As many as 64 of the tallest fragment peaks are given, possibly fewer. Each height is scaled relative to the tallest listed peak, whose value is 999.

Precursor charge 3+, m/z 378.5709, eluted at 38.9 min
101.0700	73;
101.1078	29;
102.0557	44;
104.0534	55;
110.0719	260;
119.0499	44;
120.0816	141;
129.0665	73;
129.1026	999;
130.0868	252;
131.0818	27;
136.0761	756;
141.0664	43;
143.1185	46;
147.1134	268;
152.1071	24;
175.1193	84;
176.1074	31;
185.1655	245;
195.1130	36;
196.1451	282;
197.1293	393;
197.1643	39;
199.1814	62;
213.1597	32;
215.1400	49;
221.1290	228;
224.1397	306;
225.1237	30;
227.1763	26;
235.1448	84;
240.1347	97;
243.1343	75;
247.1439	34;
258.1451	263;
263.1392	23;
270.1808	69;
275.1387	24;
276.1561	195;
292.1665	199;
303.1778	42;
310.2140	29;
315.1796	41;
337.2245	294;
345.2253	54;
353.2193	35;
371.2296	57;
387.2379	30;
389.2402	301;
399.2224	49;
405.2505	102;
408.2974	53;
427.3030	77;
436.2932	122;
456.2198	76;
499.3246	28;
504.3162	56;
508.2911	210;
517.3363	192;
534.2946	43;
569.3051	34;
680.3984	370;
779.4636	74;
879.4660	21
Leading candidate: QLLVYKIEK (confidence 0.99)
Error: +4.6 ppm
Matched intensity: 67%
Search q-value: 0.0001
Protein match: Lipoprotein (FUT82_09020, A0A0B7GX95)
Labelled peaks: 101.0700 [a1] | 101.1078 [Imm-K] | 102.0557 [Imm-E] | 129.1026 [y1-18] | 130.0868 [y1-17] | 136.0761 [Imm-Y] | 147.1134 [y1] | 185.1655 [internal LV-28] | 199.1814 [internal LL-28] | 213.1597 [internal LV] | 215.1400 [internal IE-28] | 224.1397 [b2-18] | 225.1237 [b2-17] | 227.1763 [internal LL] | 235.1448 [internal VY-28] | 243.1343 [internal IE] | 258.1451 [y2-18] | 263.1392 [internal VY] | 276.1561 [y2] | 292.1665 [internal YK] | 337.2245 [b3-18] | 371.2296 [y3-18] | 389.2402 [y3] | 405.2505 [internal YKI] | 436.2932 [b4-18] | 499.3246 [y4-18] | 504.3162 [internal LVYK] | 517.3363 [y4] | 534.2946 [internal YKIE] | 680.3984 [y5] | 779.4636 [y6]

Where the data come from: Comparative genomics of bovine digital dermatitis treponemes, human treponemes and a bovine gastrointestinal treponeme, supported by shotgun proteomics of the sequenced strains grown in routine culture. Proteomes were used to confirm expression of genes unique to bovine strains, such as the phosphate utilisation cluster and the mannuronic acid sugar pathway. The enzyme used for digestion was trypsin. Tandem mass spectra were obtained on Q Exactive.